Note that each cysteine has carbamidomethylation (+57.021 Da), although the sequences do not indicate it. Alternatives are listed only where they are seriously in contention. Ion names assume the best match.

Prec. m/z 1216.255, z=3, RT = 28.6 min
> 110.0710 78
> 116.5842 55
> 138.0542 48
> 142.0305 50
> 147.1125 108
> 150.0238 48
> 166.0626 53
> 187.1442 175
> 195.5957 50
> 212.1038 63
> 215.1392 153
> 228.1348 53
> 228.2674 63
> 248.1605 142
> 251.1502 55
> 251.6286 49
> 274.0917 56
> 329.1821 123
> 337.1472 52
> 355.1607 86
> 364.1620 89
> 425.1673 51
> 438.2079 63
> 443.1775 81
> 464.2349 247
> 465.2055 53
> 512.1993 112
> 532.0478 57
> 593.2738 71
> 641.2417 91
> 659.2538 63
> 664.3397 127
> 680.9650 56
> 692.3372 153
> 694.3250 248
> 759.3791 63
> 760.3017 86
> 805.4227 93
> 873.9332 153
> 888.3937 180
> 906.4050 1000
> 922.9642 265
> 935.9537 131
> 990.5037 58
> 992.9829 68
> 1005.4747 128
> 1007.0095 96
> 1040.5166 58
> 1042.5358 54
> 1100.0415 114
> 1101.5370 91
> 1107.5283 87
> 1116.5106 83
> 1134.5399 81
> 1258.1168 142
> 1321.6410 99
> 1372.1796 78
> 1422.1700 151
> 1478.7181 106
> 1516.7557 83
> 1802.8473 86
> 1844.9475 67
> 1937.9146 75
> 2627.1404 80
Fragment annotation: 110.0710: Imm-H; 147.1125: y1; 187.1442: a2; 212.1038: int. NP; 215.1392: b2; 228.1348: int. LN; 248.1605: y2; 251.1502: int. HL; 329.1821: b3; 355.1607: int. PAAD; 364.1620: int. PEH; 443.1775: int. PDTE; 464.2349: y4; 593.2738: y5; 659.2538: int. PDTESE; 664.3397: a6; 692.3372: b6; 694.3250: y6; 805.4227: b7; 888.3937: y8-H2O; 906.4050: y8; 922.9642: b17 2+; 990.5037: b9; 1005.4747: y9; 1007.0095: b19 2+; 1042.5358: b20 2+; 1100.0415: b21 2+; 1116.5106: y10-NH3; 1321.6410: b25 2+
Assignment: TLNPEHLGQGGVQREEVPAADLSDQVPDTESETK
Assignment confidence: 90%
Chemical formula: C152H244N44O60
Calculated mass: 3645.7394 Da
Explained intensity: 61%
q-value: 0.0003
Taxon: Bos taurus
Observed mass: 3645.743 Da
Residues whose order the peaks leave open: T1-L2, P4-H6, G8-Q9, G10-V17, P18-A19, L22-Q25, P27-D28, S31-E32

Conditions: Digested with trypsin. The spectra were recorded on Q Exactive.